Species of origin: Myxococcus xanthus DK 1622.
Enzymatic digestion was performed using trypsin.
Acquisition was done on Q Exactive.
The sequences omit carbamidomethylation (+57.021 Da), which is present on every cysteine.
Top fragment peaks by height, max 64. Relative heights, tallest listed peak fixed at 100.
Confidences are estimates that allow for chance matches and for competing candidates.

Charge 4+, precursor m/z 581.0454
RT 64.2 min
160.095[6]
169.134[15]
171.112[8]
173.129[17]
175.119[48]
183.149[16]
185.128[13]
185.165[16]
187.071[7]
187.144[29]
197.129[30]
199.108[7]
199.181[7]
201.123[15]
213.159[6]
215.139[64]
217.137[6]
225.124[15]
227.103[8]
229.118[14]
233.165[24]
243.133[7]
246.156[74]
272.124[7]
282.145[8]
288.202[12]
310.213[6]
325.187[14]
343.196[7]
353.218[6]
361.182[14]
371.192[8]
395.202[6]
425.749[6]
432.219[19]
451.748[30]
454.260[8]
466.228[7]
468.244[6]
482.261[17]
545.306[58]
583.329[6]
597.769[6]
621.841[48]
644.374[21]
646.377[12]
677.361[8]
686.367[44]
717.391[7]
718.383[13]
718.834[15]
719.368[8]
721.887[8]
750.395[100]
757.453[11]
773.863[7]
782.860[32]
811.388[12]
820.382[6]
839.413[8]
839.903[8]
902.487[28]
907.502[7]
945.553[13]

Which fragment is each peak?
{"y1 +R": 175.119, "y2 +A": 246.156, "y3 +D": 361.182, "y4 +A": 432.219, "y5 +L": 545.306, "y6 +V": 644.374, "y7 +L": 757.453, "y14(2+)": 718.383, "b2 +AD": 187.071, "b13(2+)": 597.769, "b15(2+) +LE": 718.834, "b16(2+) +Q": 782.860, "b17(2+) +L": 839.413, "b16-H2O(2+)": 773.863, "internal LEQ": 371.192, "internal HGTV": 395.202}

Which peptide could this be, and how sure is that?
ADGTFHGTVGGGHLEQLVLADAR
Certainty: 99%

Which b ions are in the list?
b2, b13, b15, b16 and b17.

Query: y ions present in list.
y1, y2, y3, y4, y5, y6, y7 and y14.

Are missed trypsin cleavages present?
No.

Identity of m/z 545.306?
You are looking at y5 at m/z 545.306, which corresponds to the last 5 residues (LADAR), charge 1+.